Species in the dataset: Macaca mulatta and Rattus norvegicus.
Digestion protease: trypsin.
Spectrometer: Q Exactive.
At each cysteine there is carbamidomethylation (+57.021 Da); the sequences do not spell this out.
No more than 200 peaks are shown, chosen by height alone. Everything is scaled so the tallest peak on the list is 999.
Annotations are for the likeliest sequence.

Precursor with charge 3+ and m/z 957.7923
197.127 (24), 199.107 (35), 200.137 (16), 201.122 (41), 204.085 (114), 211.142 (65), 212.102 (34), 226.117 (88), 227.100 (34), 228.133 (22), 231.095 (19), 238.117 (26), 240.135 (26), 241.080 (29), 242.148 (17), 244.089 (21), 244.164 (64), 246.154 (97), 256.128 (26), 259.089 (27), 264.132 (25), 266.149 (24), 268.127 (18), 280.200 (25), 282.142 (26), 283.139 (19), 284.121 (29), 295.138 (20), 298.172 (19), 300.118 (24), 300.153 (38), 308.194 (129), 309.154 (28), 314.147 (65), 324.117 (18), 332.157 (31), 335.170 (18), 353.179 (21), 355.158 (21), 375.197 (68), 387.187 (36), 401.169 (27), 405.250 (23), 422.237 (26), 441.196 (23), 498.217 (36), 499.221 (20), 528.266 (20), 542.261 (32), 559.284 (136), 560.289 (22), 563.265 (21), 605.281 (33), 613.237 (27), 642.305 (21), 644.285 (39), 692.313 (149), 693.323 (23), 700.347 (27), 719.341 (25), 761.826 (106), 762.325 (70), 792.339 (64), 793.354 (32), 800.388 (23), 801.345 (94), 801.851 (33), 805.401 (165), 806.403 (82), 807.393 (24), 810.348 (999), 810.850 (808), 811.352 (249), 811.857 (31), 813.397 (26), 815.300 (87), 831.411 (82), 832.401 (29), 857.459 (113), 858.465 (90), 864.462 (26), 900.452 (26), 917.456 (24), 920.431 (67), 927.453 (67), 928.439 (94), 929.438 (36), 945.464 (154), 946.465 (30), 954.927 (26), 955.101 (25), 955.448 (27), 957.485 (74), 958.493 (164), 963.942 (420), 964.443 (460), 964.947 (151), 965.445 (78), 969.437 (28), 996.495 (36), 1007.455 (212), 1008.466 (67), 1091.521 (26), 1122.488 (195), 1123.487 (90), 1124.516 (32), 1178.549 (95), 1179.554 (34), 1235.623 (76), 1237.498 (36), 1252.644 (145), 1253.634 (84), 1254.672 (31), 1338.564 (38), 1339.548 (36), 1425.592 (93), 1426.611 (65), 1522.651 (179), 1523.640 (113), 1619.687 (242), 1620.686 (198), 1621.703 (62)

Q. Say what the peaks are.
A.
246.154,y2 +AR
375.197,y3 +E
605.281,y5 +TE
692.313,y6 +S
805.401,y7 +L
920.431,y8 +D
1007.455,y9 +S
1122.488,y10 +D
1237.498,y11 +D
1338.564,y12 +T
1425.592,y13 +S
1522.651,y14 +P
761.826,y14 2+
1619.687,y15 +P
810.348,y15 2+
963.942,y18 2+ +PPL
300.153,b3 +GEL
387.187,b4 +S
831.411,b8
945.464,b9 +N
1252.644,b12 +PPL
801.345,y15-H2O 2+
954.927,y18-H2O 2+
955.448,y18-NH3 2+
282.142,b3-H2O
813.397,b8-H2O
927.453,b9-H2O
928.439,b9-NH3
1235.623,b12-NH3
200.137,LN-CO internal
201.122,LS internal
211.142,PL internal
212.102,NP internal
228.133,LN internal
231.095,TE internal
241.080,EE-H2O internal
259.089,EE internal
298.172,LSP internal
308.194,PPL internal
309.154,NPP internal
314.147,PSF-H2O internal
332.157,PSF internal
422.237,LNPP internal
498.217,PPSTD internal
559.284,PSFLN internal
613.237,PPSTDD internal
499.221,PPSTD internal 13C
560.289,PSFLN internal 13C
693.323,y6 13C
762.325,y14 2+ 13C
801.851,y15-H2O 2+ 13C
806.403,y7 13C
810.850,y15 2+ 13C
811.352,y15 2+ 13C2
811.857,y15 2+ 13C3
929.438,b9-NH3 13C
946.465,b9 13C
964.443,y18 2+ 13C
964.947,y18 2+ 13C2
965.445,y18 2+ 13C3
1008.466,y9 13C
1123.487,y10 13C
1620.686,y15 13C
1621.703,y15 13C2

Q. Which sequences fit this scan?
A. GELSPSFLNPPLPPSTDDSDLSTEEAR (prob. 0.99)

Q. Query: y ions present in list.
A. y2, y3, y5, y6, y7, y8, y9, y10, y11, y12, y13, y14, y15 and y18.